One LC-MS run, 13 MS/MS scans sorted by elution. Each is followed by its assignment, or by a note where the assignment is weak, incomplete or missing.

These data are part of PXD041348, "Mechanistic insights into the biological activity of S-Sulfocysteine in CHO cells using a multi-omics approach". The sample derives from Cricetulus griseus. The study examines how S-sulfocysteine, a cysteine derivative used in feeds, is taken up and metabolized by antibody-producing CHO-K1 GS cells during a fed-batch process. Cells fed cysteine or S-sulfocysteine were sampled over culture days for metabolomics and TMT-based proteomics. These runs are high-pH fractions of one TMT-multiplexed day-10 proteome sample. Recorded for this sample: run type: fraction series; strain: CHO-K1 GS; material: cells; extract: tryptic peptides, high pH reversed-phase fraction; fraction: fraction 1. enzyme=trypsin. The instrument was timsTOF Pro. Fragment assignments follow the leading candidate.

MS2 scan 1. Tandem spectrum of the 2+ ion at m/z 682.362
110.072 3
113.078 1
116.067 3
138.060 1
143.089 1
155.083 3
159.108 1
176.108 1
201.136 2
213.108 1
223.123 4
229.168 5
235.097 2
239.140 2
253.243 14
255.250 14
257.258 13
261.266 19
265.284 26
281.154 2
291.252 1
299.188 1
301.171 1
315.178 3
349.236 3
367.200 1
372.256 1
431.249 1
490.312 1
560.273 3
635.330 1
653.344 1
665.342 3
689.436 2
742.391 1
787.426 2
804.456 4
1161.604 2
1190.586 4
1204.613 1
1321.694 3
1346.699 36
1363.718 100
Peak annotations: 560.273 [y5] | 689.436 [b3] | 787.426 [b4-NH3] | 804.456 [b4] | 1363.718 [p]
Assignment: (+304.21)-RVEDEAQGR (prob. 85%); other (prob. 15%)
Chemical formula: C49[13C]7H95N17[15N]2O20
Bonds covered: 2 of 8
Neutral mass: 1362.709 Da

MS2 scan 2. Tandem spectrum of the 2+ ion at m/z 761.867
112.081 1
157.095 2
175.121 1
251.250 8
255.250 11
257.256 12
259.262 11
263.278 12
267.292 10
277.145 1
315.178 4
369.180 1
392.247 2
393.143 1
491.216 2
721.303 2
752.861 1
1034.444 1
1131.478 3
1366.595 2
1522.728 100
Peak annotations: 175.121 [y1] | 392.247 [b1] | 491.216 [y5] | 721.303 [y7] | 752.861 [p-H2O^2] | 1034.444 [y10] | 1131.478 [y11] | 1522.728 [p]
Assignment: (+304.21)-SPPSETEGSDGR (prob. 90%)
Chemical formula: C55[13C]7H100N16[15N]2O26
Bonds covered: 5 of 11
Neutral mass: 1521.719 Da

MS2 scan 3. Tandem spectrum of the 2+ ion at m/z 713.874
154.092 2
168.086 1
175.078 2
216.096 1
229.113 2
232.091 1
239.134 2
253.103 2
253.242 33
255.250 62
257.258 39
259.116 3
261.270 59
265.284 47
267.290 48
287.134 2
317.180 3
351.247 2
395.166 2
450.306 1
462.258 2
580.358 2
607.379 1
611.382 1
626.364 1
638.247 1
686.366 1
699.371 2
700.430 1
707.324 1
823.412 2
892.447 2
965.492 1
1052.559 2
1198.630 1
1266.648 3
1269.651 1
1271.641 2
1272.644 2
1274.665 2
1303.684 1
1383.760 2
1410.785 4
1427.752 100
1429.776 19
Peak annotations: 462.258 [y4] | 965.492 [b7]
Assignment: (+304.21)-TAQSGSELSSR (prob. 60%); other (prob. 40%)
Neutral mass: 1425.733 Da

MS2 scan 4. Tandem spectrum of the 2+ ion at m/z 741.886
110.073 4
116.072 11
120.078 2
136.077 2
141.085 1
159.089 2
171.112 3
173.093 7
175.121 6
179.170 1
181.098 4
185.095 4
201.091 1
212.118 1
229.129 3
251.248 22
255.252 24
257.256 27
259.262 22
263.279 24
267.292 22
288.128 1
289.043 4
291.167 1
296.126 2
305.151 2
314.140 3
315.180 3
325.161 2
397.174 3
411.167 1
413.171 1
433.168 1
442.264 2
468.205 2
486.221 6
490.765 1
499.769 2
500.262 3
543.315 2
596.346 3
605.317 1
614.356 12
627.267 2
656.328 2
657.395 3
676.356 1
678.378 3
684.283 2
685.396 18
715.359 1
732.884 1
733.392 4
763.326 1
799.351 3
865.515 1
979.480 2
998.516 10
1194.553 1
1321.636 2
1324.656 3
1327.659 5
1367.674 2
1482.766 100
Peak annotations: 175.121 [y1] | 605.317 [y5] | 676.356 [y6] | 678.378 [b4] | 732.884 [p-H2O^2] | 1482.766 [p]
Assignment: (+304.21)-SQSAEATSELR (prob. 90%)
Chemical formula: C54[13C]7H104N16[15N]2O24
Bonds covered: 4 of 10
Neutral mass: 1481.757 Da
Further peaks fit a co-eluting peptide: (+304.21)-HTAAPTDPTDGP, 2+, precursor 742.37. Ions: 116.072 [y1] | 173.093 [y2] | 486.221 [y5] | 614.356 [b3] | 685.396 [b4] | 799.351 [y8] | 998.516 [b7]

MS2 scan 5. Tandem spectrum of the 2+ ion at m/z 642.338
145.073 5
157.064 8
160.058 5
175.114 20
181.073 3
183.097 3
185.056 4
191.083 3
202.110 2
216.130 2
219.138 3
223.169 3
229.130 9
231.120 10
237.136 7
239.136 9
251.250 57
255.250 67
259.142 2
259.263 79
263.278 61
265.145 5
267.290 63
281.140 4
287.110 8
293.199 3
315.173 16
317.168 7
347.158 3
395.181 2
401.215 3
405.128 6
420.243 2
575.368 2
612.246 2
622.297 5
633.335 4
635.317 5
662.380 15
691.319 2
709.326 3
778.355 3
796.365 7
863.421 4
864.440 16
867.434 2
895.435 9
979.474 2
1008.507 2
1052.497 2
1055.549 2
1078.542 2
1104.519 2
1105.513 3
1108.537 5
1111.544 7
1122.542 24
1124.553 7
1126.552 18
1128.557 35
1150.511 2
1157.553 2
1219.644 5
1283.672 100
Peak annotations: 259.142 [y2-NH3] | 420.243 [b1] | 622.297 [b3] | 633.335 [p-H2O^2] | 662.380 [y6] | 691.319 [b4-H2O] | 709.326 [b4] | 778.355 [b5-H2O] | 796.365 [b5] | 864.440 [y8] | 867.434 [a6] | 895.435 [b6] | 1008.507 [b7] | 1283.672 [p]
Assignment: (+304.21)-DSDSSVLTR (prob. 90%)
Chemical formula: C46[13C]7H91N13[15N]2O21
Bonds covered: 6 of 8
Neutral mass: 1282.661 Da

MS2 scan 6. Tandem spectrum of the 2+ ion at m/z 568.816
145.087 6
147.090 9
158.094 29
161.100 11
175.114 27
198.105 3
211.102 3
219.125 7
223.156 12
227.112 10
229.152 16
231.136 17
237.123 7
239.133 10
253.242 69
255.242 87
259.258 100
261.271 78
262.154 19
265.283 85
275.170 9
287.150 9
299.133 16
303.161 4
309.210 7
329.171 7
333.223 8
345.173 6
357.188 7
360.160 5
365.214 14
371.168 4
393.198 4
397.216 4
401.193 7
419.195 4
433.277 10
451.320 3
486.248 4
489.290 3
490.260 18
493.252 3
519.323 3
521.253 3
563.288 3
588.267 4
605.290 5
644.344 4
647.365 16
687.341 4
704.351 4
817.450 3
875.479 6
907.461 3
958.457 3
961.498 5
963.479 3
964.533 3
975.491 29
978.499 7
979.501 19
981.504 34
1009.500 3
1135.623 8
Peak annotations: 158.094 [y1-NH3] | 237.123 [y4-NH3^2] | 262.154 [y2] | 433.277 [b1] | 490.260 [y4] | 588.267 [y5-NH3] | 605.290 [y5] | 647.365 [b3] | 687.341 [y6-NH3] | 704.351 [y6] | 875.479 [b5]
Assignment: (+304.21)-QVDLDSR (prob. 90%)
Chemical formula: C41[13C]7H82N12[15N]2O17
Bonds covered: 4 of 6
Neutral mass: 1135.617 Da

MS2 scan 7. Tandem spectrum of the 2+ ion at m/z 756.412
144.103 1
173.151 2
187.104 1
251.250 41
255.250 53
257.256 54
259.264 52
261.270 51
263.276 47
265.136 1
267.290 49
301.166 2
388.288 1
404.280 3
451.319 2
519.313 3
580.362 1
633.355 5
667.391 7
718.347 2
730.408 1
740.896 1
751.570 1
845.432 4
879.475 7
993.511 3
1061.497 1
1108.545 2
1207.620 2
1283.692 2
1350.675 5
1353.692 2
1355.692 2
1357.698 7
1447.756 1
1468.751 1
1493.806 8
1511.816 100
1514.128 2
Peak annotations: 404.280 [b1] | 451.319 [y1] | 519.313 [b2] | 580.362 [y2] | 633.355 [b3] | 667.391 [y3] | 730.408 [b4] | 845.432 [b5] | 879.475 [y5] | 993.511 [y6] | 1061.497 [b7] | 1108.545 [y7] | 1511.816 [p]
Assignment: (+304.21)-VDNPDSEK(+304.21) (prob. 90%)
Chemical formula: C52[13C]14H108N12[15N]4O23
Bonds covered: 7 of 7
Neutral mass: 1510.809 Da

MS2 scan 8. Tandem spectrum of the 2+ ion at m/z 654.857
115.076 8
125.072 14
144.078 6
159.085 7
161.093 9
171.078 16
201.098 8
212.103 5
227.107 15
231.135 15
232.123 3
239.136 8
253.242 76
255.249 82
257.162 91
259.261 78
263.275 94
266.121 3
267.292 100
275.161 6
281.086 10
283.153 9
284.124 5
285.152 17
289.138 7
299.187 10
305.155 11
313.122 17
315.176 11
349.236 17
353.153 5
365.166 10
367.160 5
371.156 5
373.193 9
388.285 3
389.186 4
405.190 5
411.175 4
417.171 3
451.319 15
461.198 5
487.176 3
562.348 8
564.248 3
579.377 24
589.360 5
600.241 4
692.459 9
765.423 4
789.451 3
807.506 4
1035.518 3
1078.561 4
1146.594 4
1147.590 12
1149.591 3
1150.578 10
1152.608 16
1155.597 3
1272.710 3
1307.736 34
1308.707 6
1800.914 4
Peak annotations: 284.124 [b3-H2O] | 371.156 [b4-H2O] | 451.319 [y1] | 562.348 [y2-NH3] | 579.377 [y2] | 692.459 [y3] | 1308.707 [p]
Assignment: (+42.01)-ASTSNNLQK(+304.21) (prob. 90%)
Chemical formula: C48[13C]7H94N14[15N]2O20
Bonds covered: 3 of 8
Neutral mass: 1307.699 Da

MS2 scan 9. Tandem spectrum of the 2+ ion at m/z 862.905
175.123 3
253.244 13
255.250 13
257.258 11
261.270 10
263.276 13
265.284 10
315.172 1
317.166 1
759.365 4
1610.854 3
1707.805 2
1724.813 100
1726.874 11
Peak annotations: 759.365 [y7] | 1724.813 [p]
Assignment: (+304.21)-SGSEWDSPSPSER (prob. 60%); other (prob. 40%)
Neutral mass: 1723.795 Da

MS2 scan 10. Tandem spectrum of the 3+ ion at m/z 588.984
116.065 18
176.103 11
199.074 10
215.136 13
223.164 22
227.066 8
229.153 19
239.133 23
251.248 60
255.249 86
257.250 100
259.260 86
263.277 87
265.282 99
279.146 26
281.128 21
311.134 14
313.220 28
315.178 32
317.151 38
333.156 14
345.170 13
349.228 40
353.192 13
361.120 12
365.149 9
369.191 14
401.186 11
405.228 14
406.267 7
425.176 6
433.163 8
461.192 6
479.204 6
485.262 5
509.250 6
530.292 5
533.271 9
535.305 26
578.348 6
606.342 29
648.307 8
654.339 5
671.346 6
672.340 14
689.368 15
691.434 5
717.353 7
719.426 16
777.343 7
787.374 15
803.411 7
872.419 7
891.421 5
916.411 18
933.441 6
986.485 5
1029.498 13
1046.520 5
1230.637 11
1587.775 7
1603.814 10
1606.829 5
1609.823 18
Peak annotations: 406.267 [b1] | 535.305 [b2] | 578.348 [a3] | 606.342 [b3] | 672.340 [y5-NH3] | 689.368 [y5] | 691.434 [a4] | 719.426 [b4] | 787.374 [y6-NH3] | 916.411 [y7-NH3] | 933.441 [y7] | 1029.498 [y8-NH3] | 1046.520 [y8] | 1230.637 [y10]
Assignment: (+304.21)-TEAILEDEQTRR (prob. 90%)
Chemical formula: C67[13C]7H126N20[15N]2O27
Bonds covered: 6 of 11
Neutral mass: 1763.930 Da

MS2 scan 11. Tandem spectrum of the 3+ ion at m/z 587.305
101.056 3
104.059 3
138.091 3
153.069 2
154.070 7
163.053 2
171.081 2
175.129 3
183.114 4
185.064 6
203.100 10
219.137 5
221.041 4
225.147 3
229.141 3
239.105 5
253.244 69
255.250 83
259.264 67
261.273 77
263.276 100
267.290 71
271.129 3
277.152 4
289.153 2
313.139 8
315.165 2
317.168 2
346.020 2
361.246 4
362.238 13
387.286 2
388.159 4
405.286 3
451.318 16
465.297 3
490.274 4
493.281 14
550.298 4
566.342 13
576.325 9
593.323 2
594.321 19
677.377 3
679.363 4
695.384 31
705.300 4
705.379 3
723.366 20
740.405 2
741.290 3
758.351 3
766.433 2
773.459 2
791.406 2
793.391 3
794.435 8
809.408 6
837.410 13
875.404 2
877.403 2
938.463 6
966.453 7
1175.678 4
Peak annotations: 362.238 [b1] | 451.318 [y1] | 493.281 [b2] | 566.342 [y2] | 594.321 [b3] | 677.377 [y3-H2O] | 695.384 [y3] | 723.366 [b4] | 837.410 [b5] | 938.463 [a6] | 966.453 [b6]
Assignment: (+304.21)-GMTENEVEDK(+304.21) (prob. 99%)
Chemical formula: C61[13C]14H124N14[15N]4O27S
Bonds covered: 9 of 9
Neutral mass: 1758.893 Da

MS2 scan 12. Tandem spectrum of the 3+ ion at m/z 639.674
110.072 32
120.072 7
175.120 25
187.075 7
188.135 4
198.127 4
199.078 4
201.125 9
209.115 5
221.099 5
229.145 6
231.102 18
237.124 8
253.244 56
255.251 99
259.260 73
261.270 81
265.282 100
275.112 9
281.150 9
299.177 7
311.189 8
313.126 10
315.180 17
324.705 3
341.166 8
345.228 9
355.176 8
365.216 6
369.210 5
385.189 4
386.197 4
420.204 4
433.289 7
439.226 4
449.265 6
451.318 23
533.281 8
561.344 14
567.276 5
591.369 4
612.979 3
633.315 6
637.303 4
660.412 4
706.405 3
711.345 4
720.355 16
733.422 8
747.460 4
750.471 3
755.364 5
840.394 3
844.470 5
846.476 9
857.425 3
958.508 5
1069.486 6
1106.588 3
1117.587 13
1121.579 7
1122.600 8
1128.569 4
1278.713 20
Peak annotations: 110.072 [immonium H] | 175.120 [y1] | 420.204 [y7-H2O^2] | 561.344 [b2] | 633.315 [y5] | 660.412 [b3] | 720.355 [y6] | 840.394 [y7-NH3] | 846.476 [b5] | 857.425 [y7] | 1128.569 [y10]
Assignment: (+304.21)-QQVEGLTHSLESER (prob. 90%)
Chemical formula: C74[13C]7H134N22[15N]2O29
Bonds covered: 8 of 13
Neutral mass: 1916.000 Da

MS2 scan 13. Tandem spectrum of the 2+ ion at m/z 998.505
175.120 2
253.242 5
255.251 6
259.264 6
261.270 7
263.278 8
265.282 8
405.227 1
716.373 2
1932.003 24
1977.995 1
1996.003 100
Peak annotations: 175.120 [y1] | 405.227 [y3] | 716.373 [y6] | 1996.003 [p]
Assignment: (+304.21)-GAEEM(+15.99)ETVIPVDVMR (prob. 60%); other (prob. 40%)
Neutral mass: 1994.995 Da